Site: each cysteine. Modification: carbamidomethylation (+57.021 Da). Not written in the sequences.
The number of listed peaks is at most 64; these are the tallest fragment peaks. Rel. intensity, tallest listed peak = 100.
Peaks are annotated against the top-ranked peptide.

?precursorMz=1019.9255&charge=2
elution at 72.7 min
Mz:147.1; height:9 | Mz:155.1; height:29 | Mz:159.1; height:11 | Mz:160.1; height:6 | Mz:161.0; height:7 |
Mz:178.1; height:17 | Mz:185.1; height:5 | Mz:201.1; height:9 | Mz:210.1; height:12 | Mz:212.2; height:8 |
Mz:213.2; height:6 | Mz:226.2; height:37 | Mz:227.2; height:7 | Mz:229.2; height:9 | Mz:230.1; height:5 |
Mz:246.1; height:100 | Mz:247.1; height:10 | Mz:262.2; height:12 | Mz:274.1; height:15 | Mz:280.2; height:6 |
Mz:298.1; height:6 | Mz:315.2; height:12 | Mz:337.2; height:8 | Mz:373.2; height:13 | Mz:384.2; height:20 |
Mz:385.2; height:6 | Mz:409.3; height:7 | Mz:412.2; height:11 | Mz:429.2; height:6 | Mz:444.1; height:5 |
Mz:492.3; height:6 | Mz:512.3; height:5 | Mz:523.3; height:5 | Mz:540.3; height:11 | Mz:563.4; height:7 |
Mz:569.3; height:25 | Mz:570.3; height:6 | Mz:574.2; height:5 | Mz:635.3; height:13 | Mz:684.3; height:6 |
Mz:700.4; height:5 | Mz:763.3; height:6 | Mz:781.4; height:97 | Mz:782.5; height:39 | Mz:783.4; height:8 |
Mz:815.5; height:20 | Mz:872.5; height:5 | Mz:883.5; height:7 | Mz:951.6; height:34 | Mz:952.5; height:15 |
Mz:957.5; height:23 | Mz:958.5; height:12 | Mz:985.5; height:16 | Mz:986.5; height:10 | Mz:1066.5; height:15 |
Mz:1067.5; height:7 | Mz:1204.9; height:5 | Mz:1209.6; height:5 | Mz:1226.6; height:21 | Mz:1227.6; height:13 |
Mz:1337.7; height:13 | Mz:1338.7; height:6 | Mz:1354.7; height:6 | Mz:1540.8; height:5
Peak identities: [(147.1, "y1"), (262.2, "y2"), (409.3, "y3"), (569.3, "y4"), (684.3, "y5"), (781.4, "y6"), (951.6, "y8"), (1066.5, "y9"), (1226.6, "y10"), (1354.7, "y11"), (1540.8, "y12"), (883.5, "y15++"), (274.1, "b2"), (763.3, "y6-H2O"), (1209.6, "y10-NH3"), (1337.7, "b12-H2O"), (246.1, "a2"), (159.1, "imm. W"), (570.3, "y4 M+1"), (782.5, "y6 M+1"), (952.5, "y8 M+1"), (1067.5, "y9 M+1"), (1227.6, "y10 M+1")]
Putative peptide: CIPGAWQCDGLPDCFDK
P(correct): 99%
Molecular formula: C87H127N23O28S3
Cleavages seen: 12 of 16
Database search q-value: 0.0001
Precursor neutral mass: 2037.836 Da

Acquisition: Digestion protease: trypsin. The experiment used HCD for fragmentation. Fragment masses are of low resolution, good to about 0.5 m/z.